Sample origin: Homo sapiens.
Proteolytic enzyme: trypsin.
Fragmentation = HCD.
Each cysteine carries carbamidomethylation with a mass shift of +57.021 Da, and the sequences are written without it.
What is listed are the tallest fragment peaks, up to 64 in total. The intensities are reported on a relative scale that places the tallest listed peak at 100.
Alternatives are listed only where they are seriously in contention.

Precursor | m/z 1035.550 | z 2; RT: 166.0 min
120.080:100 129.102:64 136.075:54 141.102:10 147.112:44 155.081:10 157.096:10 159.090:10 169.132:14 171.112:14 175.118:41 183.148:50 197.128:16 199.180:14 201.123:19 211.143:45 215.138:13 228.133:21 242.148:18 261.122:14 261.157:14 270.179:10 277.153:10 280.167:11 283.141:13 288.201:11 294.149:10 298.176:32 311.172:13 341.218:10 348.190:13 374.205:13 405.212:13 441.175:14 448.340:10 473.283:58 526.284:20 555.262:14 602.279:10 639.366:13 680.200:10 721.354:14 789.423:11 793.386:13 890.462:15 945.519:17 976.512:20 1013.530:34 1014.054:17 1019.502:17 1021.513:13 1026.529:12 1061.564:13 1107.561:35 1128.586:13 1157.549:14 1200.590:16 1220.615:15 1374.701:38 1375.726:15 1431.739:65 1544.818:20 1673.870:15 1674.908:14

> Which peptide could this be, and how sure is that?
PLSVELGPGIMGAIFDGIQR (firm, 98%)

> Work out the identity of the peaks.
y1 at 175.118 | y4 at 473.283 | y9 at 976.512 | y10 at 1107.561 | y13 at 1374.701 | y14 at 1431.739 | y15 at 1544.818 | y16 at 1673.870 | b2 at 211.143 | b3 at 298.176 | b5 at 526.284 | b6 at 639.366 | b3-H2O at 280.167 | a2 at 183.148 | a3 at 270.179 | int(GP) at 155.081 | int(LG) at 171.112 | int(LS) at 201.123 | int(IQ) at 242.148 | int(IF) at 261.157 | imm(F) at 120.080

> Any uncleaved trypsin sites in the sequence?
No, none.

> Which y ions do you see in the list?
y1, y4, y9, y10, y13, y14, y15 and y16.

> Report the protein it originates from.
V-type proton ATPase catalytic subunit A (ATP6V1A, P38606), residues 85 to 104.